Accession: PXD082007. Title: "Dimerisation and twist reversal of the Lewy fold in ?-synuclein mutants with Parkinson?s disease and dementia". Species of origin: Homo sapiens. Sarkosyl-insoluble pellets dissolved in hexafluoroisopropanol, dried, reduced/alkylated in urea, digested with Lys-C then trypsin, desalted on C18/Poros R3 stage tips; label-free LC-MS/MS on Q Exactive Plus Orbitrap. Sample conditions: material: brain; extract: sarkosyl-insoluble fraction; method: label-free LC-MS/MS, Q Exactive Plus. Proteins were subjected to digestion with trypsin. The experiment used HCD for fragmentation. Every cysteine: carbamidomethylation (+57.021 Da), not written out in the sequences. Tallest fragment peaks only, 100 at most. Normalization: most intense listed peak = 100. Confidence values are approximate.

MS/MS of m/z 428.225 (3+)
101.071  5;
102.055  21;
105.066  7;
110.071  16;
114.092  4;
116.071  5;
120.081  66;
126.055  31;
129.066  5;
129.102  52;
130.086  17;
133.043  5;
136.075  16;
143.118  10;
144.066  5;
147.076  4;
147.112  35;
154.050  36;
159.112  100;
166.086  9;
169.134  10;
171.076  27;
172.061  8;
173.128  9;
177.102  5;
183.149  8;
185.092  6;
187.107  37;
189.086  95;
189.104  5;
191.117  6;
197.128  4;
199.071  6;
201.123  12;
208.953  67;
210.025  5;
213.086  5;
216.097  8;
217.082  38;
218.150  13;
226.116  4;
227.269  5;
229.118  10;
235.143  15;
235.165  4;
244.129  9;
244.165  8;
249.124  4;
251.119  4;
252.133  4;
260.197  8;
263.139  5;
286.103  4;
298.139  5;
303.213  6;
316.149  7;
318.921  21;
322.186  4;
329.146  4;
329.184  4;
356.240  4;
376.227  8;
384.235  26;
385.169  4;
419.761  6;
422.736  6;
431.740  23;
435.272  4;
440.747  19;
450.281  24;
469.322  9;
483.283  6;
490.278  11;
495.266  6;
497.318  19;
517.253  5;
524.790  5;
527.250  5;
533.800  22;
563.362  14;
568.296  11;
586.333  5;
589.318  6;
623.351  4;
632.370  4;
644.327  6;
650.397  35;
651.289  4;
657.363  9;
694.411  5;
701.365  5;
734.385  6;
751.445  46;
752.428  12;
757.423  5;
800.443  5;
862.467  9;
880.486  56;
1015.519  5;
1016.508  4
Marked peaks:
- y1 +K, 147.112
- y2 +R, 303.213
- y3 +F, 450.281
- y4 +L, 563.362
- y5 +S, 650.397
- y6 +T, 751.445
- y6++, 376.227
- y7 +E, 880.486
- y7++, 440.747
- y8++ +V, 490.278
- y9++ +S, 533.800
- b2 +SE, 217.082
- y1-H2O, 129.102
- y1-NH3, 130.086
- y7-H2O++, 431.740
- y9-H2O++, 524.790
- y10-H2O++, 589.318
- b2-H2O, 199.071
- b3-H2O, 286.103
- b4-H2O, 385.169
- a2, 189.086
- internal ESV-H2O, 298.139
- internal ESV, 316.149
- E immonium, 102.055
- F immonium, 120.081
Leading candidate: SESVETSLFRK 0.99
Modifications: none; Elemental formula: C55H91N15O20; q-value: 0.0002